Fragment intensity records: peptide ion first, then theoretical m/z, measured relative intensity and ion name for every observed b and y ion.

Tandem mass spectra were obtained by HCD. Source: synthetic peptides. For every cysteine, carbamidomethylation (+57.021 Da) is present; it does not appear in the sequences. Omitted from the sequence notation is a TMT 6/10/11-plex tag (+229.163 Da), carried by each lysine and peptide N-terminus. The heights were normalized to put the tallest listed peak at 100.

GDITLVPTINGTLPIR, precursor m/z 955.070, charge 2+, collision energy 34
175.119	17	y(1)
287.192	8	b(1)
385.256	16	y(3)
402.219	94	b(2)
498.340	5	y(4)
515.303	32	b(3)
599.388	1	y(5)
616.350	44	b(4)
656.409	5	y(6)
729.434	77	b(5)
770.452	5	y(7)
828.503	99	b(6)
883.536	3	y(8)
925.556	1	b(7)
984.584	3	y(9)
1026.603	3	b(8)
1081.636	100	y(10)
1139.687	2	b(9)
1180.705	21	y(11)
1253.730	2	b(10)
1293.789	13	y(12)
1394.837	17	y(13)
1411.799	1	b(12)
1507.921	15	y(14)
1524.883	3	b(13)
1622.948	2	y(15)

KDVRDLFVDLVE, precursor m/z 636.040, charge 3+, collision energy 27
148.060	40	y(1)
247.129	40	y(2)
351.731	15	b(2)^2
536.829	15	b(5)^2
593.371	2	b(6)^2
666.906	4	b(7)^2
702.455	4	b(2)
716.440	9	b(8)^2
773.953	47	b(9)^2
830.495	100	b(10)^2
880.030	28	b(11)^2

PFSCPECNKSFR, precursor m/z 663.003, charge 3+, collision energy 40
175.119	100	y(1)
322.187	11	y(2)
409.219	12	y(3)
474.291	36	b(2)
520.779	17	y(6)^2
561.323	40	b(3)
633.827	24	y(8)^2
713.842	6	y(9)^2
721.354	57	b(4)
757.358	14	y(10)^2
830.892	7	y(11)^2
906.944	14	b(11)^2
947.449	15	b(6)
1040.551	18	y(6)
1169.594	20	y(7)
1221.523	6	b(8)
1266.646	59	y(8)
1426.677	8	y(9)
1513.709	13	y(10)

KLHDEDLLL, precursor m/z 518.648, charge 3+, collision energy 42
132.102	6	y(1)
245.186	3	y(2)
294.218	2	b(1)^2
350.760	4	b(2)^2
419.289	9	b(3)^2
476.803	23	b(4)^2
541.324	10	b(5)^2
587.428	3	b(1)
598.837	100	b(6)^2
655.379	3	b(7)^2
700.512	1	b(2)

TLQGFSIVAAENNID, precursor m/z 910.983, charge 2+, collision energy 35
247.129	7	y(2)
331.218	17	b(1)
444.302	15	b(2)
572.361	32	b(3)
629.382	28	b(4)
776.450	45	b(5)
863.482	100	b(6)
976.567	83	b(7)
1075.635	69	b(8)
1146.672	44	b(9)
1217.709	14	b(10)
1346.752	8	b(11)

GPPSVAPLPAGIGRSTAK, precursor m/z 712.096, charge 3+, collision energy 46
287.192	100	b(1)
376.276	33	y(1)
384.244	24	b(2)
424.761	2	y(6)^2
447.313	23	y(2)
481.297	4	b(3)
509.814	3	y(8)^2
545.333	1	y(9)^2
548.361	16	y(3)
568.329	73	b(4)
593.859	29	y(10)^2
635.393	28	y(4)
650.401	6	y(11)^2
667.398	55	b(5)
698.927	19	y(12)^2
734.446	12	y(13)^2
738.435	66	b(6)
750.448	2	b(14)^2
783.980	2	y(14)^2
791.494	3	y(5)
827.496	4	y(15)^2
835.488	3	b(7)
844.488	2	b(16)^2
848.515	4	y(6)
876.022	5	y(16)^2
924.549	4	y(17)^2
948.572	9	b(8)
1018.621	5	y(8)
1089.658	4	y(9)
1186.711	21	y(10)
1299.795	3	y(11)
1396.847	20	y(12)
1467.885	6	y(13)

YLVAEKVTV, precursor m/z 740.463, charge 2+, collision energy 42
219.134	2	y(2)
393.234	100	b(1)
506.318	83	b(2)
581.865	32	b(6)^2
605.386	52	b(3)
631.400	12	b(7)^2
675.460	18	y(4)
676.423	34	b(4)
681.924	4	b(8)^2
804.503	13	y(5)
805.466	34	b(5)
875.540	22	y(6)
974.608	12	y(7)
1087.692	7	y(8)
1162.724	1	b(6)

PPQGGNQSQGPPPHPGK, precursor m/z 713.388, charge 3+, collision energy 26
431.261	22	y(6)^2
479.787	100	y(7)^2
508.298	56	y(8)^2
530.350	78	y(3)
764.462	22	y(5)
804.908	100	b(14)^2
861.514	33	y(6)
1123.569	22	b(9)
1180.591	33	b(10)

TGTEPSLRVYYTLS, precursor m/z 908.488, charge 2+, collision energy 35
219.134	8	y(2)
320.182	3	y(3)
331.218	35	b(1)
388.239	15	b(2)
489.287	23	b(3)
536.303	35	b(8)^2
585.838	6	b(9)^2
618.330	100	b(4)
667.369	15	b(10)^2
715.382	5	b(5)
748.901	19	b(11)^2
799.425	47	b(12)^2
802.414	18	b(6)
855.967	34	b(13)^2
901.478	6	y(7)
915.498	13	b(7)
1014.562	6	y(8)
1071.600	2	b(8)
1101.594	3	y(9)
1198.647	85	y(10)
1327.689	10	y(11)
1428.737	8	y(12)
1485.758	21	y(13)
1496.795	2	b(11)
1597.842	6	b(12)

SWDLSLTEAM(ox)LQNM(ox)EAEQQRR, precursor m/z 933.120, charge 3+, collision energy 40
175.119	51	y(1)
294.172	11	y(4)^2
317.202	28	b(1)
331.220	7	y(2)
394.212	22	y(6)^2
458.733	5	y(7)^2
503.282	9	b(2)
587.337	9	y(4)
618.308	100	b(3)
716.380	3	y(5)
731.393	46	b(4)
787.417	11	y(6)
818.425	73	b(5)
916.460	4	y(7)
931.509	42	b(6)
1032.556	22	b(7)
1161.599	26	b(8)
1177.538	5	y(9)
1232.636	24	b(9)

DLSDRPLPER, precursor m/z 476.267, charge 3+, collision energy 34
175.119	100	y(1)
201.111	5	y(3)^2
304.162	2	y(2)
306.179	10	y(5)^2
345.197	34	b(1)
384.230	73	y(6)^2
401.214	40	y(3)
408.724	74	b(5)^2
441.743	2	y(7)^2
457.251	7	b(6)^2
458.281	11	b(2)
485.259	2	y(8)^2
513.793	24	b(7)^2
514.298	17	y(4)
541.801	24	y(9)^2
545.313	8	b(3)
562.319	3	b(8)^2
611.351	34	y(5)
626.840	24	b(9)^2
660.340	19	b(4)

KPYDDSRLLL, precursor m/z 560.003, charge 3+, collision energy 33
132.102	3	y(1)
245.186	4	y(2)
294.218	56	b(1)^2
342.744	2	b(2)^2
424.276	3	b(3)^2
481.789	32	b(4)^2
539.303	100	b(5)^2
546.290	8	y(9)^2
582.819	4	b(6)^2
587.428	9	b(1)
601.403	49	y(5)
716.430	12	y(6)
831.457	4	y(7)
994.520	2	y(8)
1091.573	20	y(9)

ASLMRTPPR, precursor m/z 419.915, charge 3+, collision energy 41
175.119	100	y(1)
272.172	25	y(2)
301.207	25	b(1)
369.224	41	y(3)
388.239	76	b(2)
394.736	32	b(5)^2
445.260	14	b(6)^2
470.272	22	y(4)
501.323	53	b(3)
542.313	4	b(8)^2
632.364	16	b(4)
757.414	4	y(6)

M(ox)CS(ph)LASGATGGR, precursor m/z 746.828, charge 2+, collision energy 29
175.119	68	y(1)
232.140	10	y(2)
289.162	26	y(3)
377.206	28	b(1)
390.210	30	y(4)
461.247	12	y(5)
518.268	39	y(6)
537.236	10	b(2)
605.300	73	y(7)
676.337	64	y(8)
789.421	100	y(9)
888.356	23	b(5)
1116.450	10	y(11)